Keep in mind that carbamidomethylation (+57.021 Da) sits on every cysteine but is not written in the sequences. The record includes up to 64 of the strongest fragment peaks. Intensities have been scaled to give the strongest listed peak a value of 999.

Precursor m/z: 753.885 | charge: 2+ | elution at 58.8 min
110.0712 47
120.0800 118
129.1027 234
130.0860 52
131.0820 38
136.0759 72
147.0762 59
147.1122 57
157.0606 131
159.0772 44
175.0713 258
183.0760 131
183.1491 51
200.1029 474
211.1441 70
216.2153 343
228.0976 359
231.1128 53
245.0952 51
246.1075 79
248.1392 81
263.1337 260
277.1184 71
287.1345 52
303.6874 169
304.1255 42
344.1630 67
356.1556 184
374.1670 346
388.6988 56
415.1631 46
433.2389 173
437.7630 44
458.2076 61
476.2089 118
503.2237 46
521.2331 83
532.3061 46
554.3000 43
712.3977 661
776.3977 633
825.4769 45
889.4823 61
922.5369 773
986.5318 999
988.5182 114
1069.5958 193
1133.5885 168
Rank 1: SSAQFPLPM(ox)VNTAK
Confidence: 99%
Elemental formula: C66H107N17O21S
Monoisotopic mass: 1505.7548 Da
Bonds covered: 9 of 13
Protein: DUF2079 domain-containing protein (IGS65_007160, A0AAX1K143)
Position in protein: 453-466
Protein's organism: Streptococcus mutans
Neutral mass: 1505.755 Da
Order not shown by the fragments: P8-M9, N11-A13
Explained peaks:
120.0800  immonium F
129.1027  y1-H2O
130.0860  y1-NH3
131.0820  SA-CO internal
147.0762  a2
147.1122  y1
157.0606  b2-H2O
159.0772  SA internal
175.0713  b2
183.1491  PL-CO internal
200.1029  AQ internal
211.1441  PL internal
228.0976  b3-H2O
245.0952  PM(ox) internal
246.1075  b3
287.1345  SAQ internal
344.1630  PM(ox)V internal
356.1556  b4-H2O
374.1670  b4
388.6988  y7(2+)
433.2389  y4
458.2076  PM(ox)VN internal
503.2237  b5-H2O
521.2331  b5
532.3061  y5
554.3000  PLPM(ox)V internal
712.3977  y7-CH4SO
776.3977  y7
825.4769  y8-CH4SO
889.4823  y8
922.5369  y9-CH4SO
986.5318  y9
1069.5958  y10-CH4SO
1133.5885  y10

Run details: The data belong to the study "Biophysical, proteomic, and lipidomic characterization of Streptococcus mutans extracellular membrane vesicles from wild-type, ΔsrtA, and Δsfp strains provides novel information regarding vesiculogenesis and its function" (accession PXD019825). Source species: Streptococcus mutans serotype C. Experimental condition: material: cytoplasmic membrane; medium: Terleckyj defined medium; genotype: wild type. Digestion was done with trypsin. Spectra were acquired on Q Exactive HF.